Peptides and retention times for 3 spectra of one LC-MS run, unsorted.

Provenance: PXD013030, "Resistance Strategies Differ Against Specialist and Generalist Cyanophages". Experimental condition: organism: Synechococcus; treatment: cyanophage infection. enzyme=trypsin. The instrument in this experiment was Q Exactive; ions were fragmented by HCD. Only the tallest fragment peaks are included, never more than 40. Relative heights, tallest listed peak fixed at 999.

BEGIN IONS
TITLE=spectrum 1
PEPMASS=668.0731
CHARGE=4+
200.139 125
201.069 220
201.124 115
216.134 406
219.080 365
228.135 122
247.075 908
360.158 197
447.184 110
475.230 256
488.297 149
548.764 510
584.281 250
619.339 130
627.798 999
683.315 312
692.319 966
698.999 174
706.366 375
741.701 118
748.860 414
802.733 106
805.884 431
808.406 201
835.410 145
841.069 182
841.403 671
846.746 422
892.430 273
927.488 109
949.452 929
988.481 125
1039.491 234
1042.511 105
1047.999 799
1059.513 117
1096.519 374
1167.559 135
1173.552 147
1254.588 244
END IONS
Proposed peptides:
1. MDLSKPSTQANLESAFGGESMANRK (prob. 0.99)
Peaks accounted for:
* 627.798 = y12++
* 692.319 = y13++
* 949.452 = y9
* 247.075 = b2
* 1047.999 = y20++
* 841.403 = y16++
* 548.764 = y10++
* 805.884 = y15++
* 846.746 = y24+++
* 748.860 = y14++
* 216.134 = int SK
* 706.366 = y6
* 1096.519 = y10
* 219.080 = a2
* 683.315 = y13-H2O++
* 892.430 = y8
* 475.230 = y9++
* 584.281 = y11++
* 1254.588 = y12
* 1039.491 = y20-NH3++
* 808.406 = y23+++
* 360.158 = b3
* 698.999 = y20+++
* 488.297 = y4
* 1173.552 = b11
* 835.410 = y7
* 1167.559 = y11
* 619.339 = y5
* 200.139 = int NL-CO
* 988.481 = b9
* 228.135 = int NL
* 741.701 = y21+++
* 1059.513 = b10
* 201.124 = int LS
Eluted at 139.5 min

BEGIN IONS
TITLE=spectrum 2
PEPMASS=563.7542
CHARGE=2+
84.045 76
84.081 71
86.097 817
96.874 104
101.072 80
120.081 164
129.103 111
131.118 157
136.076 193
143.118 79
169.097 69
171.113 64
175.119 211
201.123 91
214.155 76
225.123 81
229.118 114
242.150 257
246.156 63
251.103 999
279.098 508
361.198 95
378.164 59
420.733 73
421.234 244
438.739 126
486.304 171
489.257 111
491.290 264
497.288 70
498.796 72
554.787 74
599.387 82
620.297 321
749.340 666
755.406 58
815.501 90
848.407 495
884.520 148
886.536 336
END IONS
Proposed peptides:
1. DYVEMQWR (prob. 0.99)
Peaks accounted for:
* 251.103 = a2
* 749.340 = y5
* 279.098 = b2
* 848.407 = y6
* 620.297 = y4
* 175.119 = y1
* 136.076 = Imm-Y
* 229.118 = int VE
* 489.257 = y3
* 361.198 = y2
* 201.123 = int VE-CO
* 101.072 = Imm-Q
* 84.045 = Imm-E-H2O
* 378.164 = b3
Eluted at 139.4 min

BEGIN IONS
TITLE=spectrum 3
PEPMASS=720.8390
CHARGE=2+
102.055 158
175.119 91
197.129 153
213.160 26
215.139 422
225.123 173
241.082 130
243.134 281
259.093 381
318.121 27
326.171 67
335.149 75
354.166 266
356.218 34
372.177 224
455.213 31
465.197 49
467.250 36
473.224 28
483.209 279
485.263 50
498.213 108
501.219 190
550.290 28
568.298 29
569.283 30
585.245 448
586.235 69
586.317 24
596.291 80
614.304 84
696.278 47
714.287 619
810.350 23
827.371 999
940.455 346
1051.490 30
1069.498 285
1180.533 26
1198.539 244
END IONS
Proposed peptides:
1. ELEEILESYC[Carbamidomethyl]R (prob. 0.99)
Peaks accounted for:
* 827.371 = y6
* 714.287 = y5
* 585.245 = y4
* 215.139 = a2
* 259.093 = int EE
* 940.455 = y7
* 1069.498 = y8
* 243.134 = b2
* 483.209 = b4-H2O
* 354.166 = b3-H2O
* 1198.539 = y9
* 372.177 = b3
* 501.219 = b4
* 225.123 = b2-H2O
* 102.055 = a1
* 241.082 = int EE-H2O
* 498.213 = y3
* 175.119 = y1
* 614.304 = b5
* 596.291 = b5-H2O
* 335.149 = y2
* 485.263 = int LEEI
* 696.278 = y5-H2O
* 356.218 = int EIL
* 1051.490 = y8-H2O
* 473.224 = a4
* 318.121 = y2-NH3
* 1180.533 = y9-H2O
* 810.350 = y6-NH3
Eluted at 168.8 min